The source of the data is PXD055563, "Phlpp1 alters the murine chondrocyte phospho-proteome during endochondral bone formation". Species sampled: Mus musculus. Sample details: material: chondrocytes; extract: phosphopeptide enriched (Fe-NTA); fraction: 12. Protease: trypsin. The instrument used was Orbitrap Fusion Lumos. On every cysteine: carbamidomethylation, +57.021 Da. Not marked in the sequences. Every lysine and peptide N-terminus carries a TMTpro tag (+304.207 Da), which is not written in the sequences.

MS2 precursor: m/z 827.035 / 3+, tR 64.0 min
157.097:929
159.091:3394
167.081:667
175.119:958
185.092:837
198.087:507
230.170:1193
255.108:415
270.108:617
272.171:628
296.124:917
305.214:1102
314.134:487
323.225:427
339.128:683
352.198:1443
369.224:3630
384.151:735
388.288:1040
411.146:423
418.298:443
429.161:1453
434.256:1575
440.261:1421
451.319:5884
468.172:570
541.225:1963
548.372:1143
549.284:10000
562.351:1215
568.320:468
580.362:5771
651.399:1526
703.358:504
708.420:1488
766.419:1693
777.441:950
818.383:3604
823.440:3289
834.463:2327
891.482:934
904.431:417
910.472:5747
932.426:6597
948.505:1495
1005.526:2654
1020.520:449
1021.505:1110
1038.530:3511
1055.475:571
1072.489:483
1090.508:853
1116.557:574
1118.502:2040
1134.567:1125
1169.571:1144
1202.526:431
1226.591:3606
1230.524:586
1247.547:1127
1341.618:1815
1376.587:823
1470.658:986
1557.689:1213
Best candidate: EDPGDNWEEGGGGS(ph)GAEK
Posterior probability: 99%
Lower-ranked matches: none
Molecular formula: C88[13C]14H154N23[15N]4O42P
Source protein: Protein CDV3 (Cdv3, Q4VAA2)
Position in protein: 142-159
Order not fixed by the main ion series: P3-G4, G10-S14
Annotated peaks: b2+ at 549.284; b6+ at 932.426; y1+ at 451.319; y2+ at 580.362; b5+ at 818.383; immonium W at 159.091; y9-H3PO4+ at 1005.526; y6-H3PO4+ at 834.463; b7+ at 1118.502; b1+ at 434.256; y3+ at 651.399; y8-H3PO4+ at 948.505; y4+ at 708.420; y2-H2O+ at 562.351; b8+ at 1247.547; y10-H3PO4+ at 1134.567; whole tag at 305.214; y5-H3PO4+ at 777.441; y7-H3PO4+ at 891.482; a7+ at 1090.508; b9+ at 1376.587; int(PGDN) at 384.151; int(DPG) at 270.108; b8-NH3+ at 1230.524; b4+ at 703.358; a6+ at 904.431